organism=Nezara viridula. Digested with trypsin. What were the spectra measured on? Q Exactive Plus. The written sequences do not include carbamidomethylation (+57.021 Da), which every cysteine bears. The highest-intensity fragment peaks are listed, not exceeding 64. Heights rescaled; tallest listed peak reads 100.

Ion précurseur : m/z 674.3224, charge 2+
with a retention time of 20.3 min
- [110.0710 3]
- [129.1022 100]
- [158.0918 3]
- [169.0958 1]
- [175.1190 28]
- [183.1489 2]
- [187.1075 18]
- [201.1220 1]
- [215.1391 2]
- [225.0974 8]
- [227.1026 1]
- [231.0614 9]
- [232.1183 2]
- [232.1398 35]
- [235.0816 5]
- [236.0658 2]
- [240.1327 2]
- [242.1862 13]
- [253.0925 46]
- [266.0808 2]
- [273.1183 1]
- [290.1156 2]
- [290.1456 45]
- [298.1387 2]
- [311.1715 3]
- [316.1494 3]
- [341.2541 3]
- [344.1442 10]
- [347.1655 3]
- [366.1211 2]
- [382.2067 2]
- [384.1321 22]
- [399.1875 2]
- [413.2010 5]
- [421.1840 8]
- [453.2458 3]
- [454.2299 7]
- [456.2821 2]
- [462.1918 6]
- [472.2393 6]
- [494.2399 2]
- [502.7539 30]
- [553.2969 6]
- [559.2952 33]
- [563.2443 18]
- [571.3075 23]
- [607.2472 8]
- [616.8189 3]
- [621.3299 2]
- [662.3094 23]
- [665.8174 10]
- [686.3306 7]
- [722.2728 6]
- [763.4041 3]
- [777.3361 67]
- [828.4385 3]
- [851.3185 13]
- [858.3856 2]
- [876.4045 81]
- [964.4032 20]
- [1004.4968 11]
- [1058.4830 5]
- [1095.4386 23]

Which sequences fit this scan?
DDLKVDVTGDDR [0.99]

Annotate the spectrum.
y1-NH3 158.0918, y1 175.1190, internal VT 201.1220, b2 231.0614, internal LK 242.1862, y2-NH3 273.1183, y2 290.1456, a3 316.1494, internal LKV 341.2541, b3 344.1442, b4-H2O 454.2299, internal DLKV 456.2821, y4 462.1918, b4 472.2393, y9-NH3++ 494.2399, y9++ 502.7539, b5-H2O 553.2969, y10++ 559.2952, y5 563.2443, b5 571.3075, y6 662.3094, b6 686.3306, y7 777.3361, y8-H2O 858.3856, y8 876.4045, y9 1004.4968
Further peaks fit a co-eluting peptide: DHMLEDADMDR [z=2] - b2 253.0925, b3 384.1321, y3 421.1840, y5 607.2472, y6 722.2728, y7 851.3185, y8 964.4032, y9 1095.4386